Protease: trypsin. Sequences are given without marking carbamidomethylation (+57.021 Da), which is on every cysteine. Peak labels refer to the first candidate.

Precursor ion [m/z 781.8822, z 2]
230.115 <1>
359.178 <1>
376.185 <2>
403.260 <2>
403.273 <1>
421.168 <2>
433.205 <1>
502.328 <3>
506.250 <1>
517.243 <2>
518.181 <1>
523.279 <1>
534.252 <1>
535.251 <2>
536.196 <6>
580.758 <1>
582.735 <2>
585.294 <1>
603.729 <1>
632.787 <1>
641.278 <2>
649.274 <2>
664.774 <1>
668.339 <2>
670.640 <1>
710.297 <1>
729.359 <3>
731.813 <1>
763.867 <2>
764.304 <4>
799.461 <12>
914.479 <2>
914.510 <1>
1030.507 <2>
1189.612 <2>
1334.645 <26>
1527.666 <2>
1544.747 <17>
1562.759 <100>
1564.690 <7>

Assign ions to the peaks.
b3 at 376.185; y3 at 403.260; internal-FGTD at 421.168; b4 at 433.205; y4 at 502.328; y9-H2O(2+) at 506.250; b5 at 534.252; y11-H2O(2+) at 585.294; b6 at 649.274; b7 at 764.304; y7 at 799.461; y8 at 914.479; y12 at 1334.645; p at 1562.759

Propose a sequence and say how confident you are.
EVFGTDDPAEVQKK
Probability: 0.99

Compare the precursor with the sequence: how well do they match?
The expected m/z is 781.8885, making the error -8.0 ppm.

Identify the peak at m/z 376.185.
Peak m/z 376.185 -> b3: the first 3 residues (EVF), charge 1+.

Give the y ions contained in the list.
y3, y4, y7, y8 and y12.